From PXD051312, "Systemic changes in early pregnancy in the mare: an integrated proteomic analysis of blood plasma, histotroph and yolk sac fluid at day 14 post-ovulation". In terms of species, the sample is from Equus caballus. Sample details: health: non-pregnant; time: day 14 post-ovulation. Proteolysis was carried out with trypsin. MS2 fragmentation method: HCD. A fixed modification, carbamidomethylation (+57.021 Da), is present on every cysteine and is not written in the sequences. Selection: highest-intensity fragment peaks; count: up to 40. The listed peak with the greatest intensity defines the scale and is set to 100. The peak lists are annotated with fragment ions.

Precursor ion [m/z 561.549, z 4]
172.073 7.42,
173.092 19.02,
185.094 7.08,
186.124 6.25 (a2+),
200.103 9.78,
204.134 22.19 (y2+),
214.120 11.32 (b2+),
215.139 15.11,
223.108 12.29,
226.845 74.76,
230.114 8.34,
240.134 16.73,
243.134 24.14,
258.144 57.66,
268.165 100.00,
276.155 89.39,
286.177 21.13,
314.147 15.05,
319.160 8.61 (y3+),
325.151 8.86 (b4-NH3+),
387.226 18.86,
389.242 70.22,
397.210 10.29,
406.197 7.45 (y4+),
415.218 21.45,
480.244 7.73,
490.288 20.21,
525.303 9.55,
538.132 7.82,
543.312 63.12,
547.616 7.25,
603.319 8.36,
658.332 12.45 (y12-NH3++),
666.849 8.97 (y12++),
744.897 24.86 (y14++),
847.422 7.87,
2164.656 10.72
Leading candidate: VNGAAITQGVQTTRPSKQSN(+0.98)GK (90%)
Chemical formula: C92H159N31O34
Share of listed intensity explained: 13%
Protein match: Immmunoglobulin lambda light chain variable region (IGL, A0A0A1E487)
Protein positions: 175-196
Protein's organism: Equus caballus
Measured neutral mass: 2242.167 Da